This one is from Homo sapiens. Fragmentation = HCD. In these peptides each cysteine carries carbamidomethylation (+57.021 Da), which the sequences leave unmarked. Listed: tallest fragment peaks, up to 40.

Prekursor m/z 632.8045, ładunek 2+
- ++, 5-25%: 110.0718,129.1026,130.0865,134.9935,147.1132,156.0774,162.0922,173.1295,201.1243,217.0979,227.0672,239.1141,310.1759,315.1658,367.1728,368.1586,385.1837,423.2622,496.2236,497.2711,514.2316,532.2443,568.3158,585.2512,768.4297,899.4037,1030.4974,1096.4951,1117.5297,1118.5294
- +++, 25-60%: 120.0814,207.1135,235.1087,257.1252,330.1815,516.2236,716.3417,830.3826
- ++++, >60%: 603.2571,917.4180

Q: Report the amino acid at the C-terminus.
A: Histidine, symbol H.

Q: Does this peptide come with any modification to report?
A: No, none to report.

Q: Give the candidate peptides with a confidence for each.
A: FSISNLSMQTH - 99%

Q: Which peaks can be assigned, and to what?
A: 110.0718 is immonium H; 120.0814 is immonium F; 156.0774 is y1; 173.1295 is internal-SI-28; 201.1243 is internal-SI; 207.1135 is a2; 217.0979 is b2-18; 235.1087 is b2; 239.1141 is y2-18; 257.1252 is y2; 315.1658 is internal-ISN; 330.1815 is b3-18; 367.1728 is y3-18; 368.1586 is y3-17; 385.1837 is y3; 516.2236 is y4; 532.2443 is b5-17; 585.2512 is y5-18; 603.2571 is y5; 716.3417 is y6; 830.3826 is y7; 899.4037 is y8-18; 917.4180 is y8; 1030.4974 is y9; 1117.5297 is y10; 1118.5294 is y10 iso1